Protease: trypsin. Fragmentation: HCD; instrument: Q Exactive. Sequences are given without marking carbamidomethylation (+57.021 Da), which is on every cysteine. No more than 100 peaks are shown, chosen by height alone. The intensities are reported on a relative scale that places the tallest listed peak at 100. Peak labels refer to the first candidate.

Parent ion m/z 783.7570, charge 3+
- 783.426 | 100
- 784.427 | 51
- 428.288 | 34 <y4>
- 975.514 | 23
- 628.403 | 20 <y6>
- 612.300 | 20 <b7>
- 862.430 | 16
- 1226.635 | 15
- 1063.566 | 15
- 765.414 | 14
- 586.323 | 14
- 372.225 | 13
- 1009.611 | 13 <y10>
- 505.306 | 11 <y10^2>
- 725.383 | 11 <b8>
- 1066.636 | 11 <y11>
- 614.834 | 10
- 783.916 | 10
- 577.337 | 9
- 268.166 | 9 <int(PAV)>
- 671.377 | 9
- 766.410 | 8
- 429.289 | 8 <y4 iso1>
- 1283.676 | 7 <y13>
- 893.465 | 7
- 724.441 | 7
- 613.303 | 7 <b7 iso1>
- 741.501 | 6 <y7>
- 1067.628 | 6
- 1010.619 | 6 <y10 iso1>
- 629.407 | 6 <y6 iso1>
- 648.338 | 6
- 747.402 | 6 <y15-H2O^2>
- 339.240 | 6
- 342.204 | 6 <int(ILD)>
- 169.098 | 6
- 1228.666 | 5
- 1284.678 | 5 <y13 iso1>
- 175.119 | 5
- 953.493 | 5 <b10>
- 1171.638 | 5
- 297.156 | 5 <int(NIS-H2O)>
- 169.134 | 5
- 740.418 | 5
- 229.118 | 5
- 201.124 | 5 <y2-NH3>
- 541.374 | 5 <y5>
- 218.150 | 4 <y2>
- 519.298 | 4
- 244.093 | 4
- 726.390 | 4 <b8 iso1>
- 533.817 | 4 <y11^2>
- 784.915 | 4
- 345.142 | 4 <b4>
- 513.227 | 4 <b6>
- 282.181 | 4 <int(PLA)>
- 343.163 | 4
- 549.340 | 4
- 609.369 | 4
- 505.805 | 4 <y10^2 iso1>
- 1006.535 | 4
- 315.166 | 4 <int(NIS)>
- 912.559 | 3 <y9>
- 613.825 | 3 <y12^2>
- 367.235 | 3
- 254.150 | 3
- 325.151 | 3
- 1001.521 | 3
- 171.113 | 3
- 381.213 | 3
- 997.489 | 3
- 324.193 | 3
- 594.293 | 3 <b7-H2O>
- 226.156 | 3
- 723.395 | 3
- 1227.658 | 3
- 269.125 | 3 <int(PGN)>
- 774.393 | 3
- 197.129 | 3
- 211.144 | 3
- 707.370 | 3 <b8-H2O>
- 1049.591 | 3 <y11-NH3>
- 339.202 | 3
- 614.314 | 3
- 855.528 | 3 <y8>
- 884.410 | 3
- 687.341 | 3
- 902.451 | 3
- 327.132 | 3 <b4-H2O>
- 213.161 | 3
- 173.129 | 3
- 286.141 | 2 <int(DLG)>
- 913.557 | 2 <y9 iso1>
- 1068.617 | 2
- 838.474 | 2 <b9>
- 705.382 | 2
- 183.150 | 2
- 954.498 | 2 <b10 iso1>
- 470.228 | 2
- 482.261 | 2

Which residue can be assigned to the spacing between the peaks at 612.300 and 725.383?
The peaks are 113.083 apart, matching leucine or isoleucine (L/I) with residue mass 113.084.

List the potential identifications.
  AASDPAVILDLGCGPGNISLPLAK, probability 0.99

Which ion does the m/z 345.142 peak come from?
Ion: b4. m/z: 345.142. Corresponds to the first 4 residues (AASD), charge 1+.